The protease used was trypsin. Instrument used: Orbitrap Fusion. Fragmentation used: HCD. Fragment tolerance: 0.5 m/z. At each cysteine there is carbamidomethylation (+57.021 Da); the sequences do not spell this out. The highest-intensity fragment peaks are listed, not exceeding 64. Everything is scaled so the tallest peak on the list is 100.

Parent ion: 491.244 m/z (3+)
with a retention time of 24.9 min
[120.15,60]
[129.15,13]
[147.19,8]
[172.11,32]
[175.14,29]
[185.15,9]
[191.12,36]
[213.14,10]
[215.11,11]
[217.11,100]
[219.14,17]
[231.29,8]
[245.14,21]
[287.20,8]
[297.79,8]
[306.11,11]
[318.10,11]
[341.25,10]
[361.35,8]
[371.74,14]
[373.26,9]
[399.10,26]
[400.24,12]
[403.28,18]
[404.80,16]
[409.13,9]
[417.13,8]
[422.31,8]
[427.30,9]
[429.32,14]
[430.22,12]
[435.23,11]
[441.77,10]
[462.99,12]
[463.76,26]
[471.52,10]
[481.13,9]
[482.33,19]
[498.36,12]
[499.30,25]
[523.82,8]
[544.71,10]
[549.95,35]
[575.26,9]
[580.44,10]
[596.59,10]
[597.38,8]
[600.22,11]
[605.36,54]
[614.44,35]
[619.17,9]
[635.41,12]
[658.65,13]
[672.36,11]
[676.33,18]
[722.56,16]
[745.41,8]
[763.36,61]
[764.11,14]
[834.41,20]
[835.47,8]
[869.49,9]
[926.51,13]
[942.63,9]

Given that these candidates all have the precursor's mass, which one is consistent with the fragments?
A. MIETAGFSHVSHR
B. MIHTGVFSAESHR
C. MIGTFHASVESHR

(A)

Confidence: 0.99
Ion assignments:
| m/z | ion |
|---|---|
| 120.15 | imm. F |
| 175.14 | y(1) |
| 217.11 | a(2) |
| 245.14 | b(2) |
| 399.10 | y(3) |
| 435.23 | y(7)²⁺ |
| 463.76 | y(8)²⁺ |
| 498.36 | y(4) |
| 499.30 | y(9)²⁺ |
| 549.95 | y(10)²⁺ |
| 605.36 | y(11)-H2O²⁺ |
| 614.44 | y(11)²⁺ |
| 635.41 | y(5) |
| 869.49 | y(7) |
| 926.51 | y(8) |